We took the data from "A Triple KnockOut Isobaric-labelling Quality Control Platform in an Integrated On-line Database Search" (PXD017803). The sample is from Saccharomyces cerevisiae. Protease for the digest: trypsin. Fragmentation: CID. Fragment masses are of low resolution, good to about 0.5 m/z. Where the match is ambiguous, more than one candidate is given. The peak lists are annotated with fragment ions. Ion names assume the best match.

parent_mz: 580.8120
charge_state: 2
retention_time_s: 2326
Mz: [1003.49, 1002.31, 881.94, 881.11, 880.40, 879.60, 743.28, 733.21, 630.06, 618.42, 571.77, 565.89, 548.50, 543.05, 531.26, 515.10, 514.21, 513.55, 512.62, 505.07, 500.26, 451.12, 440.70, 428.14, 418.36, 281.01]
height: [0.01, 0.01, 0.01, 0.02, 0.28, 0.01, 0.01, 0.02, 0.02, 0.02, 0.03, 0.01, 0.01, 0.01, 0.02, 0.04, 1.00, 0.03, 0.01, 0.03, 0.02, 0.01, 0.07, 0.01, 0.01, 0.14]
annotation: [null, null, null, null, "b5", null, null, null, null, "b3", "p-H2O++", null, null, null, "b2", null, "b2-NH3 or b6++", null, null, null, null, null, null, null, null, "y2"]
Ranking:
1. [iTRAQ8plex]-LLSDFFD | 99%
Modifications: an iTRAQ 8-plex tag on the N-terminus
Formula: C48[13C]7H81N10[15N]O16
Monoisotopic mass: 1159.6068 Da
Intensity explained: 79%
Bond coverage: 3 of 6
Precursor neutral mass: 1159.609 Da
Termini: one end was not made by the enzyme
Order not shown by the fragments: L1-L2, D4-F5, F6-D7